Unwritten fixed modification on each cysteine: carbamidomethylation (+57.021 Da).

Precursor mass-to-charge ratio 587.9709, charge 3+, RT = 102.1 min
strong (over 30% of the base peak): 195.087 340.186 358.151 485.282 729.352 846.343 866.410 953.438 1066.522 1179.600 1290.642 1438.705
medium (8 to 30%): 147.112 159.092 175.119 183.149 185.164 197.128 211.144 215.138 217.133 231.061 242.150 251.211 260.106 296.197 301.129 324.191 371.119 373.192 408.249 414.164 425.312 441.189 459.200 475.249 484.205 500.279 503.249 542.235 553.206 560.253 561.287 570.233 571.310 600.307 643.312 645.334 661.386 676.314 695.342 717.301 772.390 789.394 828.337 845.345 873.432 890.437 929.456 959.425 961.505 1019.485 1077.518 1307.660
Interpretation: (pyro)-QLVMQLLSHEDPNVR (0.99)
PTMs: cyclisation to pyroglutamate on the N-terminus
Elemental formula: C76H124N22O24S
Explained intensity: 45%
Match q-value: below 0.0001
Order not shown by the fragments: Q1-V3, P12-V14
Ions assigned:
175.119  y1
485.282  y4
600.307  y5
729.352  y6
866.410  y7
953.438  y8
1066.522  y9
1179.600  y10
1307.660  y11
1438.705  y12
324.191  b3
1290.642  y11-NH3
645.334  y11-H2O++
197.128  a2
296.197  a3
242.150  internal QL
260.106  internal MQ
373.192  internal MQL

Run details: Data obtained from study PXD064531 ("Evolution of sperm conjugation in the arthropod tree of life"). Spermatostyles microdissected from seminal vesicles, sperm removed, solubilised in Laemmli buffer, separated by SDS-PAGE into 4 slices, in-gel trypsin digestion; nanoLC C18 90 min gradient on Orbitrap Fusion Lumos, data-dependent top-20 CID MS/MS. The sample: organism: Cuerna striata; material: spermatostyles (pooled from several males); extract: SDS-PAGE gel slice, in-gel tryptic digest; fraction: gel slice 3. Protein cleavage by trypsin. Measured on Orbitrap Fusion Lumos.